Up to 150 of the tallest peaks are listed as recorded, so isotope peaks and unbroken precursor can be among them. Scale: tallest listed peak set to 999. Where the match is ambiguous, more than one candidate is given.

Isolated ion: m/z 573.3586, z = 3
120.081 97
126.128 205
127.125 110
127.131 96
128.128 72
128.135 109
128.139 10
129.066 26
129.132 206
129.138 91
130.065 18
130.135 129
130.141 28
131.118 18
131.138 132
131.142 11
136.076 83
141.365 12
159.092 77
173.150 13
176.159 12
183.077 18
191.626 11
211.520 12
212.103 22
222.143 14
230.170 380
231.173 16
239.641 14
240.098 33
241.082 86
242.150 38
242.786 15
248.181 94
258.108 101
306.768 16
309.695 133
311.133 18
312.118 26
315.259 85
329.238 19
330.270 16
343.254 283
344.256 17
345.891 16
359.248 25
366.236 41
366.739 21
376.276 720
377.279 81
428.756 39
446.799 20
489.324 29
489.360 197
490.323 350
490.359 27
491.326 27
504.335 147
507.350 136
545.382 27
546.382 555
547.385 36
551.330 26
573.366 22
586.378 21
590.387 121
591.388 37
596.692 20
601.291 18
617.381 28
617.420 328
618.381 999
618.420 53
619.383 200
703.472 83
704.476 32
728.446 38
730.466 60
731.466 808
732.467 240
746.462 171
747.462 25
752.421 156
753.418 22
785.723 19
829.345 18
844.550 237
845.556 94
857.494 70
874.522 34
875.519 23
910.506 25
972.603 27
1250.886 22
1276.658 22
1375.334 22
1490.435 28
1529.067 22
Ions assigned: imm. F = 120.08; reporter = 126.13; reporter = 127.13; reporter = 127.13; reporter = 128.13; reporter = 128.14; reporter = 128.14; reporter = 129.13; reporter = 129.14; reporter = 130.14; reporter = 130.14; reporter = 131.14; reporter = 131.14; cleaved tag = 230.17; cleaved tag isotope = 231.17; internal QE-H2O = 240.10; internal IQ = 242.15; internal QE = 258.11; a1 = 315.26; b1 = 343.25; b1 isotope = 344.26; y1-NH3 = 359.25; y1 = 376.28; y1 isotope = 377.28; y5-H2O 2+ = 428.76; y2 = 489.36; y2 isotope = 490.36; y3 = 617.42; y3 isotope = 618.42; a4 = 703.47; a4 isotope = 704.48; y4-H2O = 728.45; b4 = 731.47; b4 isotope = 732.47; y4 = 746.46; y4 isotope = 747.46; b5 = 844.55; b5 isotope = 845.56; y5-NH3 = 857.49; y5 = 874.52; y5 isotope = 875.52; b6 = 972.60
ID: [+229.1629]-IIQFIQEQLK[+229.1629], 0.99
Modifications: a TMT 6/10/11-plex tag on the N-terminus and a TMT 6/10/11-plex tag on K10; Formula: C75[13C]8H138N16[15N]2O20; Precursor mass error: -0.2 ppm; Matched intensity: 58%; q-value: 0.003; Species: Homo sapiens; Precursor neutral mass: 1717.054 Da; Order not fixed by the main ion series: I2-F4

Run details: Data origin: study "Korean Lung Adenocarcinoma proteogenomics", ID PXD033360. Sample: Homo sapiens. Recorded for this sample: material: lung tissue; clinical group: never-smoker lung adenocarcinoma without EGFR or ALK alteration; extract: tryptic peptides, high-pH reversed-phase fraction, global proteome; fraction: 8. The peptides come from proteins digested with trypsin. Fragmentation was carried out by HCD, with Q Exactive as the instrument.